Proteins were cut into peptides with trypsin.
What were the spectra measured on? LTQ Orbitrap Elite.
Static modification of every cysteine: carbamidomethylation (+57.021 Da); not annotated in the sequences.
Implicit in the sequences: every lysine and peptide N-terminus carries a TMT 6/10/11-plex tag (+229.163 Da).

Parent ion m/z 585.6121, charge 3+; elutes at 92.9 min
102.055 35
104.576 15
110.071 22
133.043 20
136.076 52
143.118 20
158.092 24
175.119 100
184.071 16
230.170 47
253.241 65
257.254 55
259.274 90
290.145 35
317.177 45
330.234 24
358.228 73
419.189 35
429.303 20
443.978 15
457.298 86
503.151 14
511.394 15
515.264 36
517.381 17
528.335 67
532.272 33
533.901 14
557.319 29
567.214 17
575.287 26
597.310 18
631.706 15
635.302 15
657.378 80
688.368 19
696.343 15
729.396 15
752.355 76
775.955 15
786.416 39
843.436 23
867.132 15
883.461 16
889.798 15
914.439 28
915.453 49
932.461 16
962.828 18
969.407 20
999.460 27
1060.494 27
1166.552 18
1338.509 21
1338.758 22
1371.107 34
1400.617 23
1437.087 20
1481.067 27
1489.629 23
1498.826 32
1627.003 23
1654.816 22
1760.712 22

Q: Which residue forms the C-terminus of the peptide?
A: R (arginine).

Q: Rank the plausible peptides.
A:
1. QVAEEGCGYLEDR: 99%

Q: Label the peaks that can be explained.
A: y1 (175.119), b2 (457.298), b4 (657.378), y6 (752.355), b1 (358.228), b3 (528.335), imm. Y (136.076), tag ion (230.170), b5 (786.416), y3 (419.189), y2 (290.145), imm. E (102.055), y4 (532.272), b8 (1060.494), a1 (330.234), y1-NH3 (158.092), b6 (843.436), y8 (969.407), a2 (429.303), imm. C(cam) (133.043)